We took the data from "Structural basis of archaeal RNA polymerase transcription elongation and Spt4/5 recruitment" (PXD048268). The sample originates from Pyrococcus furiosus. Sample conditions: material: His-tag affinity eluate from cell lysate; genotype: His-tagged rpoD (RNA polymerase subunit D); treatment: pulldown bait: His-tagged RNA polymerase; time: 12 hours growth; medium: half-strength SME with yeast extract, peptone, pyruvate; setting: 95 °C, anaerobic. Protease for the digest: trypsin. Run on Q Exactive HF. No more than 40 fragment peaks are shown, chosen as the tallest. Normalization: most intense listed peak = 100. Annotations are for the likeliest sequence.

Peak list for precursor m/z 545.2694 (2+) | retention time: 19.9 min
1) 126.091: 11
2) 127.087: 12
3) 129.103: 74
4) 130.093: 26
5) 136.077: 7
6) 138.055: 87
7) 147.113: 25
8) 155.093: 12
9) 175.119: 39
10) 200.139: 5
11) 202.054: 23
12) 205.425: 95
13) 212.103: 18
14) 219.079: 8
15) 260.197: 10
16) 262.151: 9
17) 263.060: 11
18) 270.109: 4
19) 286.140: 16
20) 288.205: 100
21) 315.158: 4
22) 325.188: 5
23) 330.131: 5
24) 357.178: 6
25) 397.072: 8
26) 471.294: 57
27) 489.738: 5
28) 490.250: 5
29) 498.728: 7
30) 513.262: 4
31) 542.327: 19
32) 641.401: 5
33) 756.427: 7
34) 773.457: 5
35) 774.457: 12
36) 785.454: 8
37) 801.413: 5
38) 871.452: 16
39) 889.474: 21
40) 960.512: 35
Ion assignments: 147.113 is y1 +K, 260.197 is y2 +L, 471.294 is y4 +PN, 542.327 is y5 +A, 641.401 is y6 +V, 756.427 is y7 +D, 871.452 is y8 +D, 219.079 is b2 +AM(ox), 129.103 is y1-H2O, 270.109 is b3-CH4SO
Top candidate: AM(ox)DDVAPNLK
Chance of being right: 0.99
Chemical formula: C45H76N12O17S; Calculated mass: 1088.5172 Da; Precursor mass error: +6.5 ppm; Intensity explained: 27%; Backbone bonds with an ion: 7 of 9; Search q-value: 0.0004; From protein: C/D box methylation guide ribonucleoprotein complex aNOP56 subunit (PFDSM3638_00225, A0A5C0XN18); Location: 248-257; Precursor neutral mass: 1088.524 Da